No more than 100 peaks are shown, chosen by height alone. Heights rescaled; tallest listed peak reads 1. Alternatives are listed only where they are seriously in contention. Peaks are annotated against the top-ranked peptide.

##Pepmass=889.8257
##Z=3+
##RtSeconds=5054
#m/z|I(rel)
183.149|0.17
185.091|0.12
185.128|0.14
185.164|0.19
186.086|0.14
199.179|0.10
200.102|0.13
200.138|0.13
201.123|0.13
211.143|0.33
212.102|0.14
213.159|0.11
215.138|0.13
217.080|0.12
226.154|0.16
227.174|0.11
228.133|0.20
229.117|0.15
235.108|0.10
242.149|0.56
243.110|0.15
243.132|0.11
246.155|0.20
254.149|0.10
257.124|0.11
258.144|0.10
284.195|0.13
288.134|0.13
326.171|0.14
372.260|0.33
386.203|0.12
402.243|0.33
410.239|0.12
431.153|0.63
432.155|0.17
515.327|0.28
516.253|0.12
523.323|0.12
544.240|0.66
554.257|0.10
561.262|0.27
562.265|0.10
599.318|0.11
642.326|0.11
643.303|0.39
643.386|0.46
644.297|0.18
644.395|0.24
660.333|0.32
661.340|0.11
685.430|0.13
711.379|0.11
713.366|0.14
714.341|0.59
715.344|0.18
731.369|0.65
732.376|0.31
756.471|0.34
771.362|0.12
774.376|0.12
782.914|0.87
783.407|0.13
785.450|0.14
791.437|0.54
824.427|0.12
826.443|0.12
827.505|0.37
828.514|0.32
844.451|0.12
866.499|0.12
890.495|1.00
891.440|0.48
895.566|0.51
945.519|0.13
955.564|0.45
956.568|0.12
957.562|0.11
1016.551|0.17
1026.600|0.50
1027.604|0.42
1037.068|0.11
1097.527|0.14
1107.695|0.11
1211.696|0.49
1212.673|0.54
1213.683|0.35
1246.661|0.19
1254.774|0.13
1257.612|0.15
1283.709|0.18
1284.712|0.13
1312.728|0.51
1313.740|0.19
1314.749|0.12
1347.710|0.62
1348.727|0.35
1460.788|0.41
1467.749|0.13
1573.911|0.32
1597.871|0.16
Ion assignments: 246.155 y2, 402.243 y4, 515.327 y5, 643.386 y6, 756.471 y7, 827.505 y8, 955.564 y9, 1026.600 y10, 1312.728 y13, 186.086 b1, 561.262 b4, 660.333 b5, 731.369 b6, 844.451 b7, 431.153 b3-NH3, 544.240 b4-NH3, 642.326 b5-H2O, 643.303 b5-NH3, 713.366 b6-H2O, 714.341 b6-NH3, 826.443 b7-H2O, 228.133 GGL internal, 243.110 QGG internal, 257.124 GQA internal, 284.195 IVA internal, 432.155 b3-NH3 M+1, 562.265 b4 M+1, 644.395 y6 M+1, 661.340 b5 M+1, 715.344 b6-NH3 M+1, 732.376 b6 M+1, 828.514 y8 M+1, 956.568 y9 M+1, 1027.604 y10 M+1, 1313.740 y13 M+1, 1314.749 y13 M+2
Sequence: [+57.0215]-QFDIVALVQGGGLTGQAQAIQLGVAR [likely, 65%] or QFD[+57.0215]IVALVQGGGLTGQAQAIQLGVAR [long shot, 10%] or none of these [long shot, 25%]
Observed mass: 2666.455 Da

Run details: The sample was taken from Phaeodactylum tricornutum. Cells grown in Mf medium, then 3 days iron-deficient ± 1 µM Ga(III)-DFCH; sonication with digitonin, acetone precipitation, trypsin digestion, ZipTip desalting; nanoLC C18 50 cm, 2 h gradient, Q Exactive Plus, HCD Top20 DDA. The proteins had been digested by trypsin. Analysis was carried out on Q Exactive Plus.